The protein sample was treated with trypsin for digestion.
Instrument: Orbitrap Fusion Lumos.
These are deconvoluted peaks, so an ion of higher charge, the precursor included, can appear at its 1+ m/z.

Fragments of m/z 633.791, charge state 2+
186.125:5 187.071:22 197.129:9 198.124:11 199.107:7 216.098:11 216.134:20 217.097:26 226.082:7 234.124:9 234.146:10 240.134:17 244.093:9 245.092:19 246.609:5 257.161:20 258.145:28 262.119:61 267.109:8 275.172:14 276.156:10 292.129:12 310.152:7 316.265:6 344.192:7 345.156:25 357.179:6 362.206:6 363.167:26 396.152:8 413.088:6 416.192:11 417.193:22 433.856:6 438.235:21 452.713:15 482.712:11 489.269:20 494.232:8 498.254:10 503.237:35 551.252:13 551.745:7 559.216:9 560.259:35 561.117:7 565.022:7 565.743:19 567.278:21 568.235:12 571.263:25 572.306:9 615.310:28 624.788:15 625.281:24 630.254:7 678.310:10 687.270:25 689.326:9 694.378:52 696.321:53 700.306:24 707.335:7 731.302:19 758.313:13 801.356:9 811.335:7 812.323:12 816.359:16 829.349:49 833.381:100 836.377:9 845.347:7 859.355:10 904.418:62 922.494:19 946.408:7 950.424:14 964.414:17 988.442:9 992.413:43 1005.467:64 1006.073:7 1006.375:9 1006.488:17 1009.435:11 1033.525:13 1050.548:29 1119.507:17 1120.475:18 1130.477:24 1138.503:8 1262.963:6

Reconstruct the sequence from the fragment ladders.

Precursor m/z 633.791 at 2+ works out to 1265.567 Da neutral mass.

y ladder from the C-terminus, baseline water + proton = 19.018:
y2 275.172: +256.154 = a gap consistent with K + Q
y3 438.235: +163.063 = Y
y4 567.278: +129.043 = E
y5 696.321: +129.043 = E
y6 833.381: +137.060 = H
y7 904.418: +71.037 = A
y8 1005.467: +101.049 = T
y9 1119.507: +114.040 = N
Difference between MH+ and the last y ion: 147.07 = F

b series from the N-terminal end, starting value H+ (1.007):
b2 262.119: +261.112 = a gap consistent with F + N
b3 363.167: +101.048 = T
b5 571.263: +208.096 = a gap consistent with A + H
b6 700.306: +129.043 = E
b7 829.349: +129.043 = E
b8 992.413: +163.064 = Y
b9 1120.475: +128.062 = Q
Whole peptide (MH+, less water) minus the last b ion: 128.09 = K

The match is FNTAHEEYQK (calculated mass 1265.568 Da).

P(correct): 0.99
Peak assignments: 833.381 [y6] | 1005.467 [y8] | 904.418 [y7] | 262.119 [b2] | 696.321 [y5] | 829.349 [b7] | 992.413 [b8] | 560.259 [y9^2] | 503.237 [y8^2] | 258.145 [y2-NH3] | 363.167 [b3] | 345.156 [b3-H2O] | 571.263 [b5] | 700.306 [b6] | 625.281 [prec-NH3^2] | 417.193 [y6^2] | 567.278 [y4] | 438.235 [y3] | 257.161 [y2-H2O] | 245.092 [b2-NH3] | 1120.475 [b9] | 1119.507 [y9] | 964.414 [a8] | 816.359 [y6-NH3] | 624.788 [prec-H2O^2] | 452.713 [y7^2] | 275.172 [y2] | 551.252 [y9-H2O^2] | 812.323 [b7-NH3] | 292.129 [int YQ] | 416.192 [b4-H2O] | 216.098 [int NT] | 678.310 [y5-H2O] | 234.124 [a2] | 801.356 [a7] | 988.442 [y8-NH3] | 559.216 [int HEEY] | 267.109 [int HE] | 396.152 [int HEE] | 494.232 [y8-H2O^2] | 811.335 [b7-H2O] | 551.745 [y9-NH3^2] | 310.152 [int TAH]